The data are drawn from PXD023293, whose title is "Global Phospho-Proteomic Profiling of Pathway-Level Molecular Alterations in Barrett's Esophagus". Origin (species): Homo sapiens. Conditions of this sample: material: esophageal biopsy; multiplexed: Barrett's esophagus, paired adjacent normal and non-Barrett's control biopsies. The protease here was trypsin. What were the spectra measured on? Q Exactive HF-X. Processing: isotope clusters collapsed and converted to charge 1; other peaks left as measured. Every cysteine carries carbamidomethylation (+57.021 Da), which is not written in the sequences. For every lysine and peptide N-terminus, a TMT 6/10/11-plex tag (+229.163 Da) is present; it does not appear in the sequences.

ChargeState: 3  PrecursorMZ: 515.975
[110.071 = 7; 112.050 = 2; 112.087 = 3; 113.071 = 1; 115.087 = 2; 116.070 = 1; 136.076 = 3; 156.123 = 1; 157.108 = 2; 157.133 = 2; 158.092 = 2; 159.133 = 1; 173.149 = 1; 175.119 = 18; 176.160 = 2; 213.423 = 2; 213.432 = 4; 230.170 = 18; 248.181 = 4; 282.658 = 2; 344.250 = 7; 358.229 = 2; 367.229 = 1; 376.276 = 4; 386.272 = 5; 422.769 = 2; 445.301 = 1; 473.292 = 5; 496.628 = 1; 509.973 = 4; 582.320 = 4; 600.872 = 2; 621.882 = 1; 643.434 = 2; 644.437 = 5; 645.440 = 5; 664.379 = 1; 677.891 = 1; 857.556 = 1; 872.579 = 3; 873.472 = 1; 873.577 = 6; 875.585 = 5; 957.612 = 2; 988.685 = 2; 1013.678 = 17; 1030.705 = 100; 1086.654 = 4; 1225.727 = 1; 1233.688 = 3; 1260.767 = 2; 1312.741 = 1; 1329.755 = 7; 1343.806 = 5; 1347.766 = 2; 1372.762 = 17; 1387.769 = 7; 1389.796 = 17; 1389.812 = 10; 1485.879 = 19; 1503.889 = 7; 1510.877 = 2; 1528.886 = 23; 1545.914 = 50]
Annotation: 175.119 (y1 +R), 358.229 (b1 +Q), 422.769 (b3++ +KE), 957.612 (b4 +L), 1086.654 (b5 +E), 621.882 (b6++ +R), 157.108 (y1-H2O), 158.092 (y1-NH3), 1225.727 (b6-NH3), 677.891 (b7-NH3++), 509.973 (p-H2O+++), 1545.914 (p), 112.087 (imm(R-NH3)), 230.170 (tag ion)
Suggested sequence: QKELERER, probability 75%; else QEKELRER, probability 15%
Observed mass: 1544.903 Da